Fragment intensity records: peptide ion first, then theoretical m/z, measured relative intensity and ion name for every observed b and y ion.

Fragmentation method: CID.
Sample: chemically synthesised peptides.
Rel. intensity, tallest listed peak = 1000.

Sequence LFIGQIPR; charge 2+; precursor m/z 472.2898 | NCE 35
175.119: I = 18 (y1), 257.161: I = 3 (y4(2+)), 261.160: I = 444 (b2)
272.172: I = 118 (y2), 342.214: I = 123 (y6(2+)), 374.244: I = 116 (b3)
385.256: I = 68 (y3), 415.748: I = 117 (y7(2+)), 431.265: I = 28 (b4)
513.314: I = 57 (y4), 559.324: I = 42 (b5), 570.336: I = 458 (y5)
672.408: I = 90 (b6), 683.420: I = 1000 (y6), 769.461: I = 10 (b7)
830.488: I = 27 (y7)

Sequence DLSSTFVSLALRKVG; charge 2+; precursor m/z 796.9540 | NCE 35
229.118: I = 6 (b2), 303.203: I = 28 (y3), 316.150: I = 30 (b3)
403.182: I = 12 (b4), 422.274: I = 10 (y8(2+)), 459.304: I = 109 (y4)
504.230: I = 39 (b5), 545.343: I = 40 (y10(2+)), 572.388: I = 140 (y5)
595.866: I = 68 (y11(2+)), 639.382: I = 111 (y12(2+)), 643.425: I = 236 (y6)
645.856: I = 77 (b12(2+)), 651.298: I = 71 (b6), 682.898: I = 318 (y13(2+))
709.904: I = 36 (b13(2+)), 739.440: I = 251 (y14(2+)), 750.367: I = 374 (b7)
756.509: I = 175 (y7), 759.438: I = 1000 (b14(2+)), 837.399: I = 16 (b8)
843.541: I = 543 (y8), 942.609: I = 316 (y9), 950.483: I = 15 (b9)
1021.520: I = 32 (b10), 1089.678: I = 206 (y10), 1134.604: I = 16 (b11)
1190.726: I = 92 (y11), 1277.758: I = 38 (y12), 1290.705: I = 139 (b12)
1364.790: I = 41 (y13), 1418.800: I = 38 (b13), 1517.869: I = 1 (b14)

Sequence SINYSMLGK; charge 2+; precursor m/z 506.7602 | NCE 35
147.113: I = 2 (y1), 201.123: I = 169 (b2), 204.134: I = 52 (y2)
268.149: I = 1 (y5(2+)), 315.166: I = 102 (b3), 317.218: I = 34 (y3)
349.681: I = 2 (y6(2+)), 406.702: I = 73 (y7(2+)), 448.259: I = 42 (y4)
463.244: I = 24 (y8(2+)), 478.230: I = 90 (b4), 535.291: I = 213 (y5)
565.262: I = 20 (b5), 696.302: I = 15 (b6), 698.354: I = 241 (y6)
809.386: I = 53 (b7), 812.397: I = 1000 (y7), 866.408: I = 12 (b8)
925.481: I = 2 (y8)

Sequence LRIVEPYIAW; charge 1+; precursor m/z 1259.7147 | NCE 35
383.277: I = 27 (b3), 389.218: I = 8 (y3), 482.345: I = 76 (b4)
552.282: I = 2 (y4), 611.388: I = 1000 (b5), 649.334: I = 136 (y5)
708.440: I = 7 (b6), 778.377: I = 8 (y6), 871.504: I = 94 (b7)
877.445: I = 8 (y7), 984.588: I = 122 (b8), 990.529: I = 11 (y8)
1055.625: I = 476 (b9), 1146.631: I = 32 (y9)

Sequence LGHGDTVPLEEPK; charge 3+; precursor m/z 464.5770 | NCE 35
147.113: I = 1 (y1), 171.113: I = 1 (b2), 183.100: I = 6 (b4(2+))
187.108: I = 1 (y3(2+)), 244.166: I = 15 (y2), 251.629: I = 1 (y4(2+))
291.138: I = 1 (b6(2+)), 340.672: I = 282 (b7(2+)), 356.697: I = 1000 (y6(2+))
373.208: I = 2 (y3), 389.198: I = 21 (b8(2+)), 406.232: I = 4 (y7(2+))
445.740: I = 22 (b9(2+)), 480.220: I = 13 (b5), 502.251: I = 19 (y4)
510.261: I = 5 (b10(2+)), 514.269: I = 1 (y9(2+)), 542.780: I = 1 (y10(2+))
574.783: I = 10 (b11(2+)), 581.268: I = 17 (b6), 611.309: I = 1 (y11(2+))
615.335: I = 17 (y5), 623.309: I = 1 (b12(2+)), 680.336: I = 436 (b7)
712.388: I = 407 (y6), 777.389: I = 1 (b8), 890.473: I = 1 (b9)

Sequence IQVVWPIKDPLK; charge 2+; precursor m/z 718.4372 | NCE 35
242.150: I = 227 (b2), 260.197: I = 20 (y2), 341.218: I = 272 (b3)
357.231: I = 607 (y6(2+)), 357.250: I = 607 (y3), 405.758: I = 8 (y7(2+))
440.287: I = 104 (b4), 472.277: I = 70 (y4), 498.797: I = 47 (y8(2+))
540.316: I = 1 (b9(2+)), 548.332: I = 22 (y9(2+)), 588.842: I = 5 (b10(2+))
597.866: I = 292 (y10(2+)), 600.372: I = 48 (y5), 626.366: I = 167 (b5)
645.384: I = 11 (b11(2+)), 661.895: I = 115 (y11(2+)), 713.456: I = 2 (y6)
723.419: I = 7 (b6), 810.508: I = 884 (y7), 836.503: I = 23 (b7)
964.598: I = 18 (b8), 996.588: I = 728 (y8), 1079.625: I = 1000 (b9)
1095.656: I = 365 (y9), 1176.678: I = 9 (b10), 1194.724: I = 260 (y10)
1289.762: I = 78 (b11), 1322.783: I = 1 (y11)

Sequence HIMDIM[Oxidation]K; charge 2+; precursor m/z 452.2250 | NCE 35
147.113: I = 36 (y1), 249.112: I = 1 (b4(2+)), 251.150: I = 530 (b2)
294.148: I = 43 (y2), 305.655: I = 5 (b5(2+)), 327.153: I = 1 (y5(2+))
379.172: I = 45 (b6(2+)), 382.191: I = 23 (b3), 383.696: I = 9 (y6(2+))
407.232: I = 461 (y3), 497.218: I = 551 (b4), 522.259: I = 49 (y4)
610.302: I = 120 (b5), 653.300: I = 1000 (y5), 757.337: I = 167 (b6)
766.384: I = 335 (y6)

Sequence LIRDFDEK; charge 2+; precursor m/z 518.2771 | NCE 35
147.113: I = 4 (y1), 227.175: I = 3 (b2), 276.155: I = 272 (y2)
323.190: I = 1 (b5(2+)), 380.703: I = 3 (b6(2+)), 383.277: I = 10 (b3)
391.182: I = 5 (y3), 405.193: I = 4 (y6(2+)), 445.224: I = 3 (b7(2+))
461.735: I = 5 (y7(2+)), 498.303: I = 94 (b4), 538.251: I = 69 (y4)
645.372: I = 10 (b5), 653.278: I = 10 (y5), 760.399: I = 1000 (b6)
809.379: I = 12 (y6), 889.441: I = 113 (b7), 922.463: I = 1 (y7)

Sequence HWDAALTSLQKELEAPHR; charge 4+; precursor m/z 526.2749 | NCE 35
156.593: I = 28 (y2(2+)), 175.119: I = 74 (y1), 205.119: I = 201 (y3(2+))
240.638: I = 173 (y4(2+)), 241.470: I = 10 (y6(3+)), 255.608: I = 16 (b4(2+))
291.127: I = 17 (b5(2+)), 305.159: I = 27 (y5(2+)), 312.178: I = 89 (y2)
324.146: I = 63 (b2), 327.182: I = 19 (y8(3+)), 347.669: I = 61 (b6(2+))
361.701: I = 101 (y6(2+)), 369.868: I = 18 (y9(3+)), 398.193: I = 269 (b7(2+))
407.563: I = 72 (y10(3+)), 409.231: I = 880 (y3), 426.222: I = 33 (y7(2+))
436.574: I = 201 (y11(3+)), 439.172: I = 38 (b3), 470.256: I = 508 (y12(3+))
480.268: I = 400 (y4), 490.270: I = 152 (y8(2+)), 498.251: I = 104 (b9(2+))
498.596: I = 104 (b13(3+)), 507.951: I = 275 (y13(3+)), 510.210: I = 213 (b4)
531.630: I = 2 (y14(3+)), 541.611: I = 64 (b14(3+)), 554.299: I = 260 (y9(2+))
555.309: I = 37 (y15(3+)), 562.280: I = 17 (b10(2+)), 565.290: I = 29 (b15(3+))
581.247: I = 639 (b5), 593.651: I = 90 (y16(3+)), 609.310: I = 267 (y5)
610.841: I = 347 (y10(2+)), 643.327: I = 79 (b17(3+)), 654.357: I = 952 (y11(2+))
655.678: I = 194 (y17(3+)), 690.849: I = 651 (b12(2+)), 694.331: I = 453 (b6)
704.881: I = 1000 (y12(2+)), 722.394: I = 57 (y6), 747.391: I = 220 (b13(2+))
761.423: I = 123 (y13(2+)), 795.378: I = 81 (b7), 811.912: I = 554 (b14(2+))
832.460: I = 21 (y15(2+)), 847.431: I = 117 (b15(2+)), 851.437: I = 34 (y7)
882.410: I = 42 (b8), 889.973: I = 9 (y16(2+)), 964.487: I = 3 (b17(2+))
979.532: I = 14 (y8), 995.495: I = 23 (b9), 1107.591: I = 4 (y9)
1123.553: I = 39 (b10), 1251.648: I = 1 (b11)

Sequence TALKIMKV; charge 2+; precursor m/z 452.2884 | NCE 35
173.092: I = 619 (b2), 246.181: I = 240 (y2), 264.181: I = 3 (b5(2+))
286.176: I = 162 (b3), 309.704: I = 27 (y5(2+)), 329.701: I = 32 (b6(2+))
366.246: I = 1000 (y6(2+)), 377.222: I = 198 (y3), 393.749: I = 895 (b7(2+))
401.765: I = 299 (y7(2+)), 414.271: I = 261 (b4), 490.306: I = 319 (y4)
527.355: I = 203 (b5), 618.401: I = 515 (y5), 658.396: I = 782 (b6)
731.485: I = 970 (y6), 786.491: I = 240 (b7), 802.522: I = 27 (y7)